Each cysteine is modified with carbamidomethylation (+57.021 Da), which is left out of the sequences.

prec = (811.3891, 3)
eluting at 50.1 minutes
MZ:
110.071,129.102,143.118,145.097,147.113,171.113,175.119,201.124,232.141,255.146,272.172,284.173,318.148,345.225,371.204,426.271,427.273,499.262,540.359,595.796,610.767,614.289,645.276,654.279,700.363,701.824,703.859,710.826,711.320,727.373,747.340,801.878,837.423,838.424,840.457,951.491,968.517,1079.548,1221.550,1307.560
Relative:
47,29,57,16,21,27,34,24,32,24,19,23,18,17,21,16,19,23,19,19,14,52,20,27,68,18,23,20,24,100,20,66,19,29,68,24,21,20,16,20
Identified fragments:
m/z 147.113: y1
m/z 284.173: y2
m/z 371.204: y3
m/z 499.262: y4
m/z 614.289: y5
m/z 727.373: y6
m/z 840.457: y7
m/z 968.517: y8
m/z 171.113: b2
m/z 318.148: b3
m/z 1221.550: b11
m/z 129.102: y1-H2O
m/z 951.491: y8-NH3
m/z 1079.548: y9-NH3
m/z 143.118: a2
m/z 201.124: int(TV)
m/z 110.071: immonium H
Top candidate: GLM(+15.99)TTVHSYTNDQQILDQSHK
Estimated confidence: 0.99
Not ruled out: none in contention
Mods: oxidation on M3; Precursor mass error: +0.7 ppm; Intensity explained: 50%; Bond coverage: 11 of 20; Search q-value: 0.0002; Residues the ladder does not order: G1-L2, T4-N11, D12-Q13

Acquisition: Digestion: trypsin. Setup: Orbitrap Exploris 480, HCD.